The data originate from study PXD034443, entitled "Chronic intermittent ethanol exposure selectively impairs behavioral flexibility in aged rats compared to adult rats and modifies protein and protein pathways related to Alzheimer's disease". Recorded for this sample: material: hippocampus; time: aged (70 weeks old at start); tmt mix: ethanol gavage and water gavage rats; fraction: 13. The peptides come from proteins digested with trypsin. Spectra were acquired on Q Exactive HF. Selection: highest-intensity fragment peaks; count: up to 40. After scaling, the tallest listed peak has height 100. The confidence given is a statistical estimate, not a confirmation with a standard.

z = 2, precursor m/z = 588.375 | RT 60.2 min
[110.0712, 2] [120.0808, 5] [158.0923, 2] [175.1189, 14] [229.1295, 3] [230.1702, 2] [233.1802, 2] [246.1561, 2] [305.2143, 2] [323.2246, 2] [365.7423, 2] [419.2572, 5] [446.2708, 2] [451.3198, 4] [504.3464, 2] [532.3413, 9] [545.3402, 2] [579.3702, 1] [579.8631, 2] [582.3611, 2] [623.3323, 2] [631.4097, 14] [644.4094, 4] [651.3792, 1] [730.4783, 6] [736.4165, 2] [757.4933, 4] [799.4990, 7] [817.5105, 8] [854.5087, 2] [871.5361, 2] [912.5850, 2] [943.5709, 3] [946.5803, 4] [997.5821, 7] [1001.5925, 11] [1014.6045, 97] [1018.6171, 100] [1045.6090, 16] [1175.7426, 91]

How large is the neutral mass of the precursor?
1174.735 Da, obtained as 2 × (m/z − 1.00728).

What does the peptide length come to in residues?
Peptide length = 8 residues.

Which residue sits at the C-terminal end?
Arginine (R)

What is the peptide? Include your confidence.
#1 [+304.2071]-NIVVSLAR, probability 99%

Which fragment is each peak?
158.0923 y1-NH3, 175.1189 y1, 229.1295 y2-NH3, 246.1561 y2, 305.2143 whole tag, 419.2572 b1, 446.2708 y4, 504.3464 a2, 532.3413 b2, 545.3402 y5, 579.3702 precursor-H2O^2, 579.8631 precursor-NH3^2, 631.4097 b3, 644.4094 y6, 730.4783 b4, 757.4933 y7, 799.4990 b5-H2O, 817.5105 b5, 912.5850 b6-H2O, 1175.7426 precursor

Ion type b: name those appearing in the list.
b1, b2, b3, b4 and b5.

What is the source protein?
Huntingtin (Htt, P51111), residues 2362 to 2369.

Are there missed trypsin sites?
No missed cleavages.